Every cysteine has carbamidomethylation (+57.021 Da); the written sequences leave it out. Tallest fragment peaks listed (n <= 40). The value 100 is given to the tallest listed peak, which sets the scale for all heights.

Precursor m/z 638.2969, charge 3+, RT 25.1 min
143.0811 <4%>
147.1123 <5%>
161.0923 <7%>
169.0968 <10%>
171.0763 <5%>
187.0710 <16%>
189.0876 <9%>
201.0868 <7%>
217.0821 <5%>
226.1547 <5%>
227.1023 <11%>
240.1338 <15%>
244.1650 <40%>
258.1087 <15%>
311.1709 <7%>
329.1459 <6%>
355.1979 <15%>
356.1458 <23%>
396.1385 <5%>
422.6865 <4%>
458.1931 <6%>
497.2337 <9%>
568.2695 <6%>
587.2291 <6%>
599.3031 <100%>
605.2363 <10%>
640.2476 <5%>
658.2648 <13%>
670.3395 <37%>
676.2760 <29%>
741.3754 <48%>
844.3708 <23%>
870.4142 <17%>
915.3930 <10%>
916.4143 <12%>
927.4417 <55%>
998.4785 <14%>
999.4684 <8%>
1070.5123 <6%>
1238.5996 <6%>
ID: TSSEAEAPAAAGEAAPEEPK
P(correct): 0.99
Modified residues: none
Chemical formula: C79H125N21O34
Intensity explained: 92%
Bonds covered: 12 of 19
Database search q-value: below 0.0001
Protein match: 14-3-3 domain-containing protein (SMACR_00625, A0A8S8ZRF9)
Protein positions: 231-250
Measured neutral mass: 1911.869 Da
Peptide ends: one end was not made by the enzyme
Order not fixed by the main ion series: T1-S2, S3-E6, P8-A9, P16-E18
Fragment ions: 143.0811 = int AA; 147.1123 = y1; 161.0923 = a2; 169.0968 = int AP; 171.0763 = b2-18; 187.0710 = int GE; 189.0876 = b2; 201.0868 = int EA; 217.0821 = int SE; 226.1547 = y2-18; 227.1023 = int PE; 240.1338 = int APA; 244.1650 = y2; 258.1087 = b3-18; 311.1709 = int APAA; 329.1459 = int AAGE; 355.1979 = y3-18; 356.1458 = int PEE; 458.1931 = b5-18; 497.2337 = int PAAAGE; 587.2291 = b6-18; 599.3031 = y5; 605.2363 = b6; 658.2648 = b7-18; 670.3395 = y6; 676.2760 = b7; 741.3754 = y7; 844.3708 = b9; 870.4142 = y8; 915.3930 = b10; 927.4417 = y9; 998.4785 = y10

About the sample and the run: Organism: Sordaria macrospora. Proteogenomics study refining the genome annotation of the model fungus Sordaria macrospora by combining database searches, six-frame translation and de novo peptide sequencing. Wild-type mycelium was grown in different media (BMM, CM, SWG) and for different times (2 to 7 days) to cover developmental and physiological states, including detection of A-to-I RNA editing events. Recorded for this sample: strain: R19027 (wild type); genotype: wild type; genome: PRJNA391581; material: mycelium; time: 7 days; medium: BMM liquid medium; method: trypsin digestion, pH 8. The digest was prepared with trypsin.